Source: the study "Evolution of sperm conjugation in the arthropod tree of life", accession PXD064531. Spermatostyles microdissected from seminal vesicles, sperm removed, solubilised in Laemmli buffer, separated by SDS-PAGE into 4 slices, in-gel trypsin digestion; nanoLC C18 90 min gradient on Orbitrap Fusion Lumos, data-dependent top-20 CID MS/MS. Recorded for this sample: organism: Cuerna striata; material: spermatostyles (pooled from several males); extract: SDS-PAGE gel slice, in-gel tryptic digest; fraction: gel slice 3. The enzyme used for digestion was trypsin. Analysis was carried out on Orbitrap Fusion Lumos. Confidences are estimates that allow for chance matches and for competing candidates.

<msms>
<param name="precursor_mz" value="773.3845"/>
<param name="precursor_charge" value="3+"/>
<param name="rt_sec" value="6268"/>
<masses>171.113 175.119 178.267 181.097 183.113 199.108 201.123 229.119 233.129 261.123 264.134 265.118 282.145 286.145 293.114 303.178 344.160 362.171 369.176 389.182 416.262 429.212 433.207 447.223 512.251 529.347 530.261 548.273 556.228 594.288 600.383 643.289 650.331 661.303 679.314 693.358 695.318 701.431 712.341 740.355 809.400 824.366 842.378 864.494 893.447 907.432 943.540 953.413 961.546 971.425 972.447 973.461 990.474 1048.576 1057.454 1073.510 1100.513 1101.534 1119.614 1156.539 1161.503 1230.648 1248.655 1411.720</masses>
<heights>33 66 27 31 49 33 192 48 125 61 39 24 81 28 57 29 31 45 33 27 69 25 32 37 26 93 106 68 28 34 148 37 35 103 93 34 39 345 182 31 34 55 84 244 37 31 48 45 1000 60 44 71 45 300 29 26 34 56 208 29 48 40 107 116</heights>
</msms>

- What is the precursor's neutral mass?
  Mass (neutral) 2317.132 Da, computed as (m/z − 1.00728) × 3.

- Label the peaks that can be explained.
  m/z 175.12: y1 +R
m/z 303.18: y2 +Q
m/z 416.26: y3 +L
m/z 529.35: y4 +L
m/z 600.38: y5 +A
m/z 701.43: y6 +T
m/z 864.49: y7 +Y
m/z 961.55: y8 +P
m/z 1048.58: y9 +S
m/z 1119.61: y10 +A
m/z 1248.66: y11 +E
m/z 1411.72: y12 +Y
m/z 229.12: b2 +EV
m/z 943.54: y8-H2O
m/z 1230.65: y11-H2O
m/z 201.12: a2
m/z 171.11: int. PT-CO
m/z 181.10: int. PT-H2O
m/z 199.11: int. PT
m/z 233.13: int. PY-CO
m/z 261.12: int. PY
m/z 265.12: int. YT
m/z 293.11: int. YE
m/z 344.16: int. PYT-H2O
m/z 362.17: int. PYT
m/z 433.21: int. PYTA
m/z 447.22: int. PTTF
m/z 548.27: int. PTTFT
m/z 679.31: int. PTTFTM

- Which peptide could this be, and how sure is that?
  EVPTTFTMYEASPYTALLQR - secure, 99%

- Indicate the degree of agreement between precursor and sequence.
  The calculated value is m/z 773.3840, and the resulting error is +0.7 ppm.

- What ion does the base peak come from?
  Assignment for m/z 961.546: y8, i.e. the last 8 residues (PYTALLQR), charge 1+.

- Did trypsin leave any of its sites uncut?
  None.

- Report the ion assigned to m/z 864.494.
  That's y7 at m/z 864.494, in other words the last 7 residues (YTALLQR), charge 1+.